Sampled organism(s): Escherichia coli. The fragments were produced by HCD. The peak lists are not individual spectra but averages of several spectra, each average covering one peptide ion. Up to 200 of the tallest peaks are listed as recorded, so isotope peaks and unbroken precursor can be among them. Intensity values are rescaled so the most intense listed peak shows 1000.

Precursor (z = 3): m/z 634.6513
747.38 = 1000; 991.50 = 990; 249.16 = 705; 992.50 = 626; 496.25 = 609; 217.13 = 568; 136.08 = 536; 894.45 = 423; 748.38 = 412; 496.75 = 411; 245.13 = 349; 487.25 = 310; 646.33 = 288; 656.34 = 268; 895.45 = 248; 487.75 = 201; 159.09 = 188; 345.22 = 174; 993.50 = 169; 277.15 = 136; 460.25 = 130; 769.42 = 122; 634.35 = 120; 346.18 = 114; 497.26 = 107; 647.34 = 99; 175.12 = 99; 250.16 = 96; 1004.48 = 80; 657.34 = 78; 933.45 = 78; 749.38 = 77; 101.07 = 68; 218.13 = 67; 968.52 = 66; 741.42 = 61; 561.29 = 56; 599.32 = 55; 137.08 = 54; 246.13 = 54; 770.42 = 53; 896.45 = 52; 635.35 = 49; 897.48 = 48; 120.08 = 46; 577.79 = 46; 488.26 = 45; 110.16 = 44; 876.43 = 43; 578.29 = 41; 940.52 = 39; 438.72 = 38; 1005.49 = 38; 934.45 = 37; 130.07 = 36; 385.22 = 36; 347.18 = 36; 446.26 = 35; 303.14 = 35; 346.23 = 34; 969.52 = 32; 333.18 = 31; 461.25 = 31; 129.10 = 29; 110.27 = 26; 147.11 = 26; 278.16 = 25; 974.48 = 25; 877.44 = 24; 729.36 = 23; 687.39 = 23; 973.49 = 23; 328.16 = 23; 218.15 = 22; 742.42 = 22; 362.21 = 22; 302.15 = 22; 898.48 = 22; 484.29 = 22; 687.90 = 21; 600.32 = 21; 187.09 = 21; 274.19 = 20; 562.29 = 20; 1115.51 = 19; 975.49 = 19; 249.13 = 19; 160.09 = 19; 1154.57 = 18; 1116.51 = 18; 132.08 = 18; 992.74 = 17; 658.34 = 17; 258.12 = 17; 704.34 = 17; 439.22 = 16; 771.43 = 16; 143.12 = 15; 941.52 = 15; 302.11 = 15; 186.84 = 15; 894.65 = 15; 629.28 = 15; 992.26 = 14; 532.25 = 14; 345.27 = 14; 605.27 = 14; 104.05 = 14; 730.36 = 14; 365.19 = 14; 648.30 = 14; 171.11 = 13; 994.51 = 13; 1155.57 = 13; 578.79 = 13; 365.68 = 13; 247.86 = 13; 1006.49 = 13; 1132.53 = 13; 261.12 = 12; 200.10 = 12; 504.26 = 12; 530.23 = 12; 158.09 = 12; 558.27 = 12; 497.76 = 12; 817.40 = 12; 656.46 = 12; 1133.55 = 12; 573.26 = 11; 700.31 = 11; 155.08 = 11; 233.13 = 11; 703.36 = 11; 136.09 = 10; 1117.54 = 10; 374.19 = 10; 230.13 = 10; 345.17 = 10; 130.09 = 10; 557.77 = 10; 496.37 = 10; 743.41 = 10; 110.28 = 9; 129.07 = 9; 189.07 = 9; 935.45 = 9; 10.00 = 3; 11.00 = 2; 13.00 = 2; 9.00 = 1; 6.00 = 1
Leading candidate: RVEVDGIQ(deam)AWWDLDAK
Chance of being right: 0.99
Mods: deamidation on Q8; Calculated monoisotopic mass: 1900.9319 Da; Intensity explained: 25%; Backbone bonds with an ion: 13 of 15; Source protein: Isoleucine--tRNA ligase (ileS, P00956); Species: Escherichia coli
Identified fragments: 120.08 b2-17^2+, 129.10 y1-18, 130.09 y1-17, 147.11 y1, 159.09 imm(W), 160.09 imm(W) iso1, 218.15 y2, 333.18 y3, 365.68 y6-17^2+, 374.19 y6^2+, 385.22 b3, 446.26 y4, 484.29 b4, 530.23 WDLD internal, 558.27 y9-18^2+, 561.29 y5, 562.29 y5 iso1, 599.32 b5, 600.32 b5 iso1, 656.34 b6, 657.34 b6 iso1, 658.34 b6 iso2, 729.36 y6-18, 730.36 y6-18 iso1, 741.42 a7, 742.42 a7 iso1, 747.38 y6, 748.38 y6 iso1, 749.38 y6 iso2, 769.42 b7, 770.42 b7 iso1, 771.43 b7 iso2, 933.45 y7, 934.45 y7 iso1, 935.45 y7 iso2, 1004.48 y8, 1005.49 y8 iso1, 1006.49 y8 iso2, 1115.51 y9-18, 1116.51 y9-18 iso1